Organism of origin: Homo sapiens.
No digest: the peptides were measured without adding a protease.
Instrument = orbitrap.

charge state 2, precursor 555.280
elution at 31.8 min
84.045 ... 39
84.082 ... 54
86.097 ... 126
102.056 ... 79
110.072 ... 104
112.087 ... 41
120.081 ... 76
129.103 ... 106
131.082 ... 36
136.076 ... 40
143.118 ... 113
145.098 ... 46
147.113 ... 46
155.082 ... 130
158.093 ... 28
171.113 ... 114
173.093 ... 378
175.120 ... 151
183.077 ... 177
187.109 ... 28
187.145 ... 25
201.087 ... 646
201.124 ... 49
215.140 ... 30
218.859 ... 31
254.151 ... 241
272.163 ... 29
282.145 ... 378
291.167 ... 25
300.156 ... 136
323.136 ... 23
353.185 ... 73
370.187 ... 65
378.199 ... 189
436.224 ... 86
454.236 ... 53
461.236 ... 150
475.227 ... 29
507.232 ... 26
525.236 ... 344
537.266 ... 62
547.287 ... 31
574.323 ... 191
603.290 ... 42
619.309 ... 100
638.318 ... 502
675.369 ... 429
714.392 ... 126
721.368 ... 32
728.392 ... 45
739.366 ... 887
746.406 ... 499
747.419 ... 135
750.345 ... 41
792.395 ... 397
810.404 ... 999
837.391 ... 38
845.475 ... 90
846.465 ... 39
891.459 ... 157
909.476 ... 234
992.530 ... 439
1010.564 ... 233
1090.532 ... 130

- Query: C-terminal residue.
  K = lysine.

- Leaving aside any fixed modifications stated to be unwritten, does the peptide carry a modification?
  Yes, oxidation on M7.

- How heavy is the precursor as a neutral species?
  The m/z less the proton mass (1.00728), all multiplied by 2, is 1108.545 Da.

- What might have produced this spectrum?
  EAVATIM(ox)SGSK (confidence 0.99)

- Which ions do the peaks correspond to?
  147.113 (y1 +K), 291.167 (y3 +GS), 378.199 (y4 +S), 525.236 (y5 +M(ox)), 638.318 (y6 +I), 739.366 (y7 +T), 370.187 (y7++), 810.404 (y8 +A), 909.476 (y9 +V), 201.087 (b2 +EA), 300.156 (b3 +V), 129.103 (y1-H2O), 461.236 (y5-CH4SO), 574.323 (y6-CH4SO), 675.369 (y7-CH4SO), 746.406 (y8-CH4SO), 792.395 (y8-H2O), 845.475 (y9-CH4SO), 891.459 (y9-H2O), 183.077 (b2-H2O), 282.145 (b3-H2O), 353.185 (b4-H2O), 102.056 (a1), 173.093 (a2), 272.163 (a3), 143.118 (internal AV-CO), 171.113 (internal AV), 187.145 (internal TI-CO), 215.140 (internal TI), 84.045 (imm. E-H2O), 84.082 (imm. K-NH3), 86.097 (imm. L/I)

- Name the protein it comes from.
  Protein regulator of cytokinesis 1 (PRC1, O43663), residues 258 to 268.

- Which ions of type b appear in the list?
  b2 and b3.

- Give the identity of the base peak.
  The ion observed at m/z 810.404 is y8. It represents the last 8 residues (ATIMSGSK), charge 1+.